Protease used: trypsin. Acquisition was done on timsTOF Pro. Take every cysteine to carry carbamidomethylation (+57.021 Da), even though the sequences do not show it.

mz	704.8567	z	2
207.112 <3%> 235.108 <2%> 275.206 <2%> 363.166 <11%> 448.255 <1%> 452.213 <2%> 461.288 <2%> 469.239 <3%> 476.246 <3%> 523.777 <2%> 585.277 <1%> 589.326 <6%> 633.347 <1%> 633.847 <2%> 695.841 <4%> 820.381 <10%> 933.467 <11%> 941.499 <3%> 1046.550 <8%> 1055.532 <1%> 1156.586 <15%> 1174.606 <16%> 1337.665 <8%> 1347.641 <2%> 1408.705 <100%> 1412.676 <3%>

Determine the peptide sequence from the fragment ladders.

The precursor ion at m/z 704.8567 carries charge 2+, so its neutral mass is 1407.699 Da.

y ions: C-terminus first, starting mass water plus a proton (19.018):
y2 275.206: +256.188 = perhaps K + K
y3 461.288: +186.082 = W
y? 820.381: +359.093 = residues left unassigned
y? 933.467: +113.086 = L/I
y? 1046.550: +113.083 = L/I
y? 1174.606: +128.056 = Q
y? 1337.665: +163.059 = Y
Beyond the last y ion, up to the whole peptide (MH+): 71.04 = A

In the b series, reading runs from the N-terminus and begins at a proton (1.007):
b2 235.108: +234.101 = possibly A + Y, or F + S, or H + P
b3 363.166: +128.058 = Q
b4 476.246: +113.080 = L/I
b5 589.326: +113.080 = L/I

Sequence with mass gaps: AYQLL[gap 359.093]W[gap 256.188]. Mass does not tell L from I, so L stands for either.

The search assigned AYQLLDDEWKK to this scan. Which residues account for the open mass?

359.093: DDE, 359.096 by calculation
256.188: KK, 256.190 by calculation
Peptide mass: 1407.703 Da (calculated).

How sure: 99%
Annotated peaks: y2 +KK 275.206, y3 +W 461.288, y6 +DDE 820.381, y7 +L 933.467, y8 +L 1046.550, y8++ 523.777, y9 +Q 1174.606, y10 +Y 1337.665, b2 +AY 235.108, b3 +Q 363.166, b4 +L 476.246, b5 +L 589.326, y9-H2O 1156.586, a2 207.112, a4 448.255, prec-H2O++ 695.841, prec 1408.705